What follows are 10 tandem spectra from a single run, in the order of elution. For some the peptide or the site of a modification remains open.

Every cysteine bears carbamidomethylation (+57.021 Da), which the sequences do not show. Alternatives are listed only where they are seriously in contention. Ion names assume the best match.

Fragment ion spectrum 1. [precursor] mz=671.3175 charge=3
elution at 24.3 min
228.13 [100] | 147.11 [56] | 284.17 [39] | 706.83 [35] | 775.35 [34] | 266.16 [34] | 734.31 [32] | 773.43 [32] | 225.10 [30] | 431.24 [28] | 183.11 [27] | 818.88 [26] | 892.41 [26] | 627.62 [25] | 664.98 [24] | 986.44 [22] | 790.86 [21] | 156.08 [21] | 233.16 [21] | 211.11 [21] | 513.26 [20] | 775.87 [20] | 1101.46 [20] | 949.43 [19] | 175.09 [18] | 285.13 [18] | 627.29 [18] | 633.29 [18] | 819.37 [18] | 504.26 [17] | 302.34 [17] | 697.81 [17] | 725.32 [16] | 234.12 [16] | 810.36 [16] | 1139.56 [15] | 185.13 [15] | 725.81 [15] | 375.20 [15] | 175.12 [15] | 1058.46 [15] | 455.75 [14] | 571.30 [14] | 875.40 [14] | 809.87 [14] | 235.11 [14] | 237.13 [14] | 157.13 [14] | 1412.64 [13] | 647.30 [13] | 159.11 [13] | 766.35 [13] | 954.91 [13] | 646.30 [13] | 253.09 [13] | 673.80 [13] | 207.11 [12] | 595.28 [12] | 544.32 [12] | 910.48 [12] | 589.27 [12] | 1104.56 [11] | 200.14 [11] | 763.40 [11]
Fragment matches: 147.11 y_1 +K, 284.17 y_2 +H, 431.24 y_3 +F, 544.32 y_4 +I, 773.43 y_6 +TQ, 455.75 y_7(2+) +H, 513.26 y_8(2+) +D, 706.83 y_12(2+), 775.35 y_13(2+) +H, 818.88 y_14(2+) +S, 892.41 y_15(2+) +F, 595.28 y_15(3+), 949.43 y_16(2+) +N, 228.13 b_2 +IN, 375.20 b_3 +F, 986.44 b_9, 1101.46 b_10 +D, 734.31 b_13(2+) +HTQ, 790.86 b_14(2+) +I, 266.16 y_2-18, 504.26 y_8-18(2+), 766.35 y_13-18(2+), 809.87 y_14-18(2+), 810.36 y_14-17(2+), 211.11 b_2-17, 725.32 b_13-18(2+), 725.81 b_13-17(2+), 200.14 a_2, 664.98 precursor-18(3+), 207.11 internal FS-28, 225.10 internal SH, 235.11 internal FS, 253.09 internal DH, 285.13 internal FH
Call: INFSHGNTDDHTQIFHK with an M+1 precursor [very high]
Mods: none
Calculated mass: 2009.9344 Da
Measured neutral mass: 2010.931 Da (M+1 peak)

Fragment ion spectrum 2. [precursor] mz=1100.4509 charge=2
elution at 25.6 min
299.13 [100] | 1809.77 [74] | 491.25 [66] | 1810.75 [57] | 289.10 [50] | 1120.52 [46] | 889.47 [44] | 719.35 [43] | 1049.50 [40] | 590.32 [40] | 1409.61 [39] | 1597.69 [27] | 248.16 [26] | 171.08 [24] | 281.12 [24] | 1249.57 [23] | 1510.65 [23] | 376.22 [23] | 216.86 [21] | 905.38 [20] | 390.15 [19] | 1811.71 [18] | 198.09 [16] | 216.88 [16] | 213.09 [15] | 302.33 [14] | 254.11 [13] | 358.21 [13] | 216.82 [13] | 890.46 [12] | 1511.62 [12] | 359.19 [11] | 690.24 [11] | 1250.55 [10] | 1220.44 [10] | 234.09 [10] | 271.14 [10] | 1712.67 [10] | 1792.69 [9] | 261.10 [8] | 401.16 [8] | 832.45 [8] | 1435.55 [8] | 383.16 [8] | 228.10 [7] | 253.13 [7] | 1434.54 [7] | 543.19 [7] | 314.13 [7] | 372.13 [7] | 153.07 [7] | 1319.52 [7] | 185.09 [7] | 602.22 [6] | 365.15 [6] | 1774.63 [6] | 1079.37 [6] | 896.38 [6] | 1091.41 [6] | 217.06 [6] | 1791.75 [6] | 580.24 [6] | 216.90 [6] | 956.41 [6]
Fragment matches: 248.16 y_2 +TK, 376.22 y_3 +Q, 491.25 y_4 +D, 590.32 y_5 +V, 719.35 y_6 +E, 832.45 y_7 +L, 889.47 y_8 +G, 1049.50 y_9 +C, 1120.52 y_10 +A, 1249.57 y_11 +E, 1409.61 y_12 +C, 1510.65 y_13 +T, 1597.69 y_14 +S, 1809.77 y_16 +PD, 905.38 y_16(2+), 289.10 b_3 +AGC, 390.15 b_4 +T, 602.22 b_6 +PD, 1079.37 b_10, 358.21 y_3-18, 359.19 y_3-17, 1791.75 y_16-18, 896.38 y_16-18(2+), 372.13 b_4-18, 261.10 a_3, 185.09 internal PD-28, 213.09 internal PD, 314.13 internal TPD, 401.16 internal TPDS, 690.24 internal PDSTCE
Call: AGCTPDSTCEACGLEVDQTK with an M+1 precursor [very high]
Mods: only the fixed ones
Calculated mass: 2197.8926 Da
Measured neutral mass: 2198.887 Da (M+1 peak)

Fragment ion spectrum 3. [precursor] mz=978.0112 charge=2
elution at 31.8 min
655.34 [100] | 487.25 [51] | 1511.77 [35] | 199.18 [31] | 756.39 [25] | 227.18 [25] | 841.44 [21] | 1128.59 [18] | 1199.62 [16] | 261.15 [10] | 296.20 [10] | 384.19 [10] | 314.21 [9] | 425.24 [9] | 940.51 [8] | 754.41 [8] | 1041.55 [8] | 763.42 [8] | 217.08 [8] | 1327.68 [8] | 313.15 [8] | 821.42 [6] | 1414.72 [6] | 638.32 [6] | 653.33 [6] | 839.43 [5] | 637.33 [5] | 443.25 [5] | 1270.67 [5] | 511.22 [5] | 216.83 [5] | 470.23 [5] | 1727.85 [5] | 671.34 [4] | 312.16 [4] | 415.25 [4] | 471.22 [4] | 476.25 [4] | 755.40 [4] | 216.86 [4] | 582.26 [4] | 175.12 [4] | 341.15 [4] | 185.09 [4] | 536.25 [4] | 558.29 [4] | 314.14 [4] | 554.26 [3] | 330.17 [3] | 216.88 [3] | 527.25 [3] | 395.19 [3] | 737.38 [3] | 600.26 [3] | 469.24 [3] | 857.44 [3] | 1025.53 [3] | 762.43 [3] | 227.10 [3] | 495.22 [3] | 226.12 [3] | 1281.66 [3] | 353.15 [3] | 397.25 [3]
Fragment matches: 261.15 y_2 +NK, 487.25 y_4 +PE, 558.29 y_5 +A, 655.34 y_6 +P, 754.41 y_7 +V, 841.44 y_8 +S, 940.51 y_9 +V, 1041.55 y_10 +T, 1128.59 y_11 +S, 1199.62 y_12 +A, 1270.67 y_13 +A, 1327.68 y_14 +G, 1414.72 y_15 +S, 1511.77 y_16 +P, 756.39 y_16(2+), 1727.85 y_18 +SE, 227.18 b_2 +LI, 314.21 b_3 +S, 443.25 b_4 +E, 469.24 y_4-18, 470.23 y_4-17, 637.33 y_6-18, 638.32 y_6-17, 296.20 b_3-18, 425.24 b_4-18, 737.38 b_8-18, 1281.66 b_14-18, 199.18 a_2, 415.25 a_4, 185.09 internal PS, 217.08 internal SE, 227.10 internal EP, 312.16 internal ISE-18, 313.15 internal PSGA, 314.14 internal SEP, 330.17 internal ISE, 341.15 internal PEN, 384.19 internal PSGAA, 395.19 internal PAPE
Call: LISEPSGAASTVSVPAPENK with an M+1 precursor [very high]
Mods: none
Calculated mass: 1953.0055 Da
Measured neutral mass: 1954.008 Da (M+1 peak)

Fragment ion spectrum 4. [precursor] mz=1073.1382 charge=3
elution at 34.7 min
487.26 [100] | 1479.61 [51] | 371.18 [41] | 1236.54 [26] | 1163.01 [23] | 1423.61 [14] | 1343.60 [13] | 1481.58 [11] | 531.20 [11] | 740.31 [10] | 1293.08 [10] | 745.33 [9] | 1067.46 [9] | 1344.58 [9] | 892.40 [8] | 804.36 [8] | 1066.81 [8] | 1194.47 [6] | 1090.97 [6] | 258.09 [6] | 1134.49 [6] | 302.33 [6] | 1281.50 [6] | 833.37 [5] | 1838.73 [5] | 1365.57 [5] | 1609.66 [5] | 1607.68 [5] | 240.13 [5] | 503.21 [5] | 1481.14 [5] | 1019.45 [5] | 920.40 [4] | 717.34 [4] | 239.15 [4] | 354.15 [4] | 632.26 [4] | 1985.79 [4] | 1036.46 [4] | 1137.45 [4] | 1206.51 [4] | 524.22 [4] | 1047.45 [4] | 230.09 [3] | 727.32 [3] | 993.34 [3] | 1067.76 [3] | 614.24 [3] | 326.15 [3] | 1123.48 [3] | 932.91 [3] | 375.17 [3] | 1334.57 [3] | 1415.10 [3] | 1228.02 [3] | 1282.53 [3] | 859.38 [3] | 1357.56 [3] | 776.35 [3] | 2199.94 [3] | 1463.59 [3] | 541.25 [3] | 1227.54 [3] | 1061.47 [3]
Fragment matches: 487.26 y_4, 776.35 y_7 +SSD, 833.37 y_8 +G, 920.40 y_9 +S, 1137.45 y_11 +GC, 1194.47 y_12 +G, 1281.50 y_13 +S, 1479.61 y_15 +PT, 740.31 y_15(2+), 804.36 y_16(2+) +K, 932.91 y_18(2+) +EQ, 1047.45 y_20(2+) +TQ, 1090.97 y_21(2+) +S, 1134.49 y_22(2+) +S, 1163.01 y_23(2+) +G, 1236.54 y_24(2+) +F, 1293.08 y_25(2+) +L, 1343.60 y_26(2+) +T, 1423.61 y_27(2+) +C, 258.09 b_2 +CP, 371.18 b_3 +L, 531.20 b_4 +C, 632.26 b_5 +T, 745.33 b_6 +L, 892.40 b_7 +F, 1036.46 b_9 +GS, 1123.48 b_10 +S, 1365.57 b_26(2+), 859.38 y_17-18(2+), 1227.54 y_24-18(2+), 1228.02 y_24-17(2+), 1415.10 y_27-17(2+), 614.24 b_5-18, 727.32 b_6-18, 1206.51 b_11-18, 1334.57 b_12-18, 230.09 a_2, 503.21 a_4, 717.34 a_6, 1066.81 precursor-18(3+), 375.17 internal LCT
Call: CPLCTLFGSSTQEQKPTSGGCSGSSDPSQR with an M+1 precursor [very high]
Mods: only the fixed ones
Calculated mass: 3215.3918 Da
Measured neutral mass: 3216.393 Da (M+1 peak)

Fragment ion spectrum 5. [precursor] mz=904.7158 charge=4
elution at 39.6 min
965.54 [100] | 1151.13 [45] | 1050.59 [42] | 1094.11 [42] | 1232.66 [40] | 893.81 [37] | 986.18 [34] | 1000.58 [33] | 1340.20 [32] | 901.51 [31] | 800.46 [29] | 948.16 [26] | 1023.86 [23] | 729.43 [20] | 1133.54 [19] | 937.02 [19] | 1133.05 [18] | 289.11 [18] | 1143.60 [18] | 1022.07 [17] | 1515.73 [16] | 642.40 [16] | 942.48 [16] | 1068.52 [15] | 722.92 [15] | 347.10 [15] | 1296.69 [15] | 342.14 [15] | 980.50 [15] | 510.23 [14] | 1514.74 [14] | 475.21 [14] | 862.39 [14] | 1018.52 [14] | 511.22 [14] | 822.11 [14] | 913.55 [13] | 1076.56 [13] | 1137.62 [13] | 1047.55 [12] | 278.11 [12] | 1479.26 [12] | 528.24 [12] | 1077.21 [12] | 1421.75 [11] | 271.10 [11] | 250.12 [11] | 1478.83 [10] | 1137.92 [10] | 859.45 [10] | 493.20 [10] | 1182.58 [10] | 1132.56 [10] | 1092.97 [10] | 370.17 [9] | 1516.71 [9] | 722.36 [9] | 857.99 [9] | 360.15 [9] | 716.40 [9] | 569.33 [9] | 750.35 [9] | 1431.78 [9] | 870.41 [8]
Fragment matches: 642.40 y_6, 729.43 y_7 +S, 800.46 y_8 +A, 913.55 y_9 +I, 1000.58 y_10 +S, 1137.62 y_11 +H, 569.33 y_11(2+), 722.92 y_14(2+) +PPI, 857.99 y_16(2+) +NR, 901.51 y_17(2+) +S, 937.02 y_18(2+) +A, 965.54 y_19(2+) +G, 1022.07 y_20(2+) +L, 1050.59 y_21(2+) +G, 1094.11 y_22(2+) +S, 1151.13 y_23(2+) +N, 1232.66 y_24(2+) +Y, 822.11 y_24(3+), 1296.69 y_25(2+) +Q, 1340.20 y_26(2+) +S, 893.81 y_26(3+), 1421.75 y_27(2+) +Y, 948.16 y_27(3+), 986.18 y_28(3+) +N, 1023.86 y_29(3+) +L, 1047.55 y_30(3+) +A, 1076.56 y_31(3+) +S, 1143.60 y_33(3+) +SN, 475.21 b_5, 370.17 b_4-18, 528.24 b_6-18, 1133.54 b_11-18, 250.12 internal NY-28, 271.10 internal SNS-18, 278.11 internal NY, 289.11 internal SNS, 360.15 internal SNSA, 493.20 internal NYSQ
Call: SVSNSALNYSQYNSGLGASNRPPIHSIASPIAVSR with an M+1 precursor [high]
Mods: none
Calculated mass: 3613.8237 Da
Measured neutral mass: 3614.834 Da (M+1 peak)

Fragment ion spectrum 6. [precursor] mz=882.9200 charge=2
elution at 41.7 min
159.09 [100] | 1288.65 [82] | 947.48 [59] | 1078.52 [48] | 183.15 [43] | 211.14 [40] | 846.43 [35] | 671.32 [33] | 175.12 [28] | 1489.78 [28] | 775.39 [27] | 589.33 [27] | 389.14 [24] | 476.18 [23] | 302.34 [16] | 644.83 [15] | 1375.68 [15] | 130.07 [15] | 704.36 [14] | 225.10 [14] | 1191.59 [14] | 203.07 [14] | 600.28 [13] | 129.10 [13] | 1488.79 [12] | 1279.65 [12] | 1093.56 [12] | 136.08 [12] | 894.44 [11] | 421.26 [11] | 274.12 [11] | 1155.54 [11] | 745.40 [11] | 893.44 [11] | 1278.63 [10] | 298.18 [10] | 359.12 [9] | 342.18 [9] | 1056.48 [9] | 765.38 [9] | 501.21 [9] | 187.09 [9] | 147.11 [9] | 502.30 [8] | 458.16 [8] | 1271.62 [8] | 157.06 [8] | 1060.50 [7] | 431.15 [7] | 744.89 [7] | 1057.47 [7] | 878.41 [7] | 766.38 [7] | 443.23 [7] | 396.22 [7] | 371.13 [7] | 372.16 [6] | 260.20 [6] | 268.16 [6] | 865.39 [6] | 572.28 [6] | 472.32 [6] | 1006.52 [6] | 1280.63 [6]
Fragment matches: 147.11 y_1 +K, 260.20 y_2 +L, 502.30 y_4 +NQ, 589.33 y_5 +S, 704.36 y_6 +D, 775.39 y_7 +A, 846.43 y_8 +A, 947.48 y_9 +T, 1078.52 y_10 +M, 1191.59 y_11 +L, 1288.65 y_12 +P, 644.83 y_12(2+), 1375.68 y_13 +S, 203.07 b_2 +SD, 389.14 b_3 +W, 476.18 b_4 +S, 129.10 y_1-18, 1060.50 y_10-18, 1271.62 y_12-17, 371.13 b_3-18, 458.16 b_4-18, 183.15 internal PL-28, 211.14 internal PL, 274.12 internal WS, 298.18 internal SPL, 342.18 internal PLM, 443.23 internal PLMT, 159.09 imm W
Call: SDWSPLMTAADSNQLK with an M+1 precursor [very high]
Mods: none
Calculated mass: 1762.8196 Da
Measured neutral mass: 1763.825 Da (M+1 peak)

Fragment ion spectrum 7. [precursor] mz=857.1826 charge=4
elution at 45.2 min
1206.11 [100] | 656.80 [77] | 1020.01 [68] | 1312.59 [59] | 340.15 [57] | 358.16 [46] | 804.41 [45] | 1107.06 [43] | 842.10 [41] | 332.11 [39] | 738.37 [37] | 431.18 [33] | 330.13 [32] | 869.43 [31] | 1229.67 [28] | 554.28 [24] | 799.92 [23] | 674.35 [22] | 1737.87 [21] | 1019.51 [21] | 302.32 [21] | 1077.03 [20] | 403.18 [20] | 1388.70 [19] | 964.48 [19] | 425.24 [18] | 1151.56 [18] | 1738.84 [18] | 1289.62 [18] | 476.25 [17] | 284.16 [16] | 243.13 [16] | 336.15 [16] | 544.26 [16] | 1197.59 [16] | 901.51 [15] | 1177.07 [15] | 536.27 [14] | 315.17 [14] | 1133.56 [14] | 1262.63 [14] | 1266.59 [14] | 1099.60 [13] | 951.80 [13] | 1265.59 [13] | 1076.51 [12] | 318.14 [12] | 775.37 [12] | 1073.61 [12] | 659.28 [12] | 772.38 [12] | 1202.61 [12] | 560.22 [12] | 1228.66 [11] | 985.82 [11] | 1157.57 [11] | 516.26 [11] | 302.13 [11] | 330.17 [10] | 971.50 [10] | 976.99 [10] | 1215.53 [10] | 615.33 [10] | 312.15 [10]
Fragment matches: 1215.53 y_10, 1312.59 y_11 +P, 656.80 y_11(2+), 1737.87 y_15, 869.43 y_15(2+), 976.99 y_17(2+) +SK, 1107.06 y_19(2+) +PY, 738.37 y_19(3+), 1157.57 y_20(2+) +T, 1206.11 y_21(2+) +P, 804.41 y_21(3+), 1262.63 y_22(2+) +L, 842.10 y_22(3+), 951.80 y_25(3+) +DDV, 243.13 b_2 +EL, 358.16 b_3 +D, 1197.59 y_21-17(2+), 340.15 b_3-18, 554.28 b_5-18, 330.17 a_3, 330.13 internal DDV, 332.11 internal TDD, 425.24 internal DVLP, 431.18 internal TDDV, 476.25 internal PYSK, 674.35 internal PTPYSK
Call: ELDLTDDVLPTPYSKPSIKPPQYAQCFSSK with an M+1 precursor [high]
Mods: only the fixed ones
Calculated mass: 3423.6908 Da
Measured neutral mass: 3424.701 Da (M+1 peak)

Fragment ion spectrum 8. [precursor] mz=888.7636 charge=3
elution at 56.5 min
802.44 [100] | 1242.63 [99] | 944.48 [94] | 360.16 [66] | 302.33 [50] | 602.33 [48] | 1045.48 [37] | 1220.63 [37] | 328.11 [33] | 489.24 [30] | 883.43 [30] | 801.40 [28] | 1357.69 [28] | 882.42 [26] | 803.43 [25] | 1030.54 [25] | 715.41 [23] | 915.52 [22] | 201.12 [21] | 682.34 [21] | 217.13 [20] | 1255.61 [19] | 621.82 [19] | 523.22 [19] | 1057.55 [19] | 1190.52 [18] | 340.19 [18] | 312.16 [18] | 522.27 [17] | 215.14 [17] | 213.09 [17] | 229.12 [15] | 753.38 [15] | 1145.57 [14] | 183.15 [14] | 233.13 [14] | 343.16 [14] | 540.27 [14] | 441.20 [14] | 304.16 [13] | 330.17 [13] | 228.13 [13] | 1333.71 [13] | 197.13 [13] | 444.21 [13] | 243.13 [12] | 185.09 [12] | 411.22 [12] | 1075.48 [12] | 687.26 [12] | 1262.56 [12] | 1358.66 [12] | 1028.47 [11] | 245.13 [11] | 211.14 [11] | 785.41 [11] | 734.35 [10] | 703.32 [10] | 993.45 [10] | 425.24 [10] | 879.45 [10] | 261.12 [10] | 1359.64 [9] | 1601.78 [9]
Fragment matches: 304.16 y_2 +ER, 444.21 y_7(2+), 1075.48 y_9 +ST, 1190.52 y_10 +D, 1358.66 b_11
Call: YDKGTQLLEYFIDSTPEVEEER with an M+3 precursor [low]
Measured neutral mass: 2663.269 Da (M+3 peak)

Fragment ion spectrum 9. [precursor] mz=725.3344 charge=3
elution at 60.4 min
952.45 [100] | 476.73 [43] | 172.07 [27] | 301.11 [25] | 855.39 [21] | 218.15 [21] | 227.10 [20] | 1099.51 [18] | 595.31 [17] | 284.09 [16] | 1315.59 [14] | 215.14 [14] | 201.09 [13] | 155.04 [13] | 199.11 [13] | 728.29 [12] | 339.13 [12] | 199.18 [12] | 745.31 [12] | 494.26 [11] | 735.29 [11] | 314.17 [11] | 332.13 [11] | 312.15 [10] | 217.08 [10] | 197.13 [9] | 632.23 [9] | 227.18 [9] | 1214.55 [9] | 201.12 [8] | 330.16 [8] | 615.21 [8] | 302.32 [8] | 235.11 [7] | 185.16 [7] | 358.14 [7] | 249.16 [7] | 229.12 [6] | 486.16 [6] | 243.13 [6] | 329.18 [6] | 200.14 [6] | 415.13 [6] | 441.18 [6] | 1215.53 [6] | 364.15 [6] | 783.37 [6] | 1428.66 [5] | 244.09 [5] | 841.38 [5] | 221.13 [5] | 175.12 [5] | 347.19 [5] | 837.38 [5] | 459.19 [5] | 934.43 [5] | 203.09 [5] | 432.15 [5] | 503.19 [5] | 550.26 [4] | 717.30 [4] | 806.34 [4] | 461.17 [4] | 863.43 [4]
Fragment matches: 218.15 y_2 +AK, 347.19 y_3 +E, 494.26 y_4 +F, 595.31 y_5 +T, 855.39 y_7 +EM, 952.45 y_8 +P, 476.73 y_8(2+), 1099.51 y_9 +F, 550.26 y_9(2+), 1214.55 y_10 +D, 1315.59 y_11 +T, 1428.66 y_12 +L, 172.07 b_2 +GN, 301.11 b_3 +E, 432.15 b_4 +M, 503.19 b_5 +A, 632.23 b_6 +E, 745.31 b_7 +I, 200.14 y_2-18, 201.12 y_2-17, 329.18 y_3-18, 330.16 y_3-17, 837.38 y_7-18, 934.43 y_8-18, 155.04 b_2-17, 284.09 b_3-17, 415.13 b_4-17, 486.16 b_5-17, 615.21 b_6-17, 728.29 b_7-17, 841.38 b_8-17, 197.13 internal LT-18, 199.11 internal PE-28, 199.18 internal IL-28, 201.09 internal AE, 203.09 internal MA, 215.14 internal LT, 217.08 internal TD, 227.10 internal PE, 227.18 internal IL, 243.13 internal EI, 244.09 internal NE, 314.17 internal AEI, 332.13 internal EMA, 358.14 internal PEM, 364.15 internal TDF, 459.19 internal PEMT, 461.17 internal EMAE
Call: GNEMAEILTDFPEMTFEAK with an M+1 precursor [very high]
Mods: none
Calculated mass: 2171.9755 Da
Measured neutral mass: 2172.981 Da (M+1 peak)

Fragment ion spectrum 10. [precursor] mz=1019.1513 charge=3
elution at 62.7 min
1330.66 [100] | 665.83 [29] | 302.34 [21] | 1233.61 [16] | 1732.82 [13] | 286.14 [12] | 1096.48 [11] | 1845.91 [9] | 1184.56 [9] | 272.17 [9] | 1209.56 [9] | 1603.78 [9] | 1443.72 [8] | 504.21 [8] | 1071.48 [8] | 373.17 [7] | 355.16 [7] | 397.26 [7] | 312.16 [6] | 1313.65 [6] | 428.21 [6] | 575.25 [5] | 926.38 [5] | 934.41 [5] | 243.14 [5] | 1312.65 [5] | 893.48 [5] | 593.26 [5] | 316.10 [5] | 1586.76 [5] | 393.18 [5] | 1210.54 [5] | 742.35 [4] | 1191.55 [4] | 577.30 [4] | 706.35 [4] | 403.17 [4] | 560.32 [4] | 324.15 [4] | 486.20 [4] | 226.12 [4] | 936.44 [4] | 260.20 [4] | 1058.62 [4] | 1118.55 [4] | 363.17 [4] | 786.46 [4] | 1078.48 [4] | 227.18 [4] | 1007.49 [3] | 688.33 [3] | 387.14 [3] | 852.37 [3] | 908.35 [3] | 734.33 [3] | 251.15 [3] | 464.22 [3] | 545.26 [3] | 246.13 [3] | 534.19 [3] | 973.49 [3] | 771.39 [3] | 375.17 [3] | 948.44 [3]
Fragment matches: 260.20 y_2 +LK, 397.26 y_3 +H, 560.32 y_4 +Y, 893.48 y_6 +WF, 1233.61 y_9 +PEN, 1330.66 y_10 +P, 665.83 y_10(2+), 1443.72 y_11 +L, 1603.78 y_12 +C, 1732.82 y_13 +E, 1845.91 y_14 +I, 286.14 b_3 +AVD, 373.17 b_4 +S, 504.21 b_5 +M, 1096.48 b_11, 1209.56 b_12 +I, 1118.55 y_8-18, 1312.65 y_10-18, 1313.65 y_10-17, 1586.76 y_12-17, 355.16 b_4-18, 486.20 b_5-18, 1191.55 b_12-18, 227.18 internal II, 243.14 internal IE, 251.15 internal HL, 324.15 internal PPE, 363.17 internal GYAA, 393.18 internal TGYA, 403.17 internal IEC
Call: AVDSMETGYAAIIECLPPENWFYHLK with an M+1 precursor [very high]
Mods: only the fixed ones
Calculated mass: 3053.4303 Da
Measured neutral mass: 3054.432 Da (M+1 peak)

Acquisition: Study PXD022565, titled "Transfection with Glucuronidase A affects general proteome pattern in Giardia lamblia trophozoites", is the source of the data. This one is from Giardia duodenalis assemblage B. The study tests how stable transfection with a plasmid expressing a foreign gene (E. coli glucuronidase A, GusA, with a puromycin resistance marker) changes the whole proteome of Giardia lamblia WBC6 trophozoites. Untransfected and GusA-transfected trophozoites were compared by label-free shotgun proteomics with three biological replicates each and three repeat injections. Conditions of this sample: strain: WBC6; material: trophozoites; genotype: wild type (untransfected); medium: modified TYI-S-33. Digested with trypsin. The spectra come from Q Exactive HF, and fragmentation was by HCD.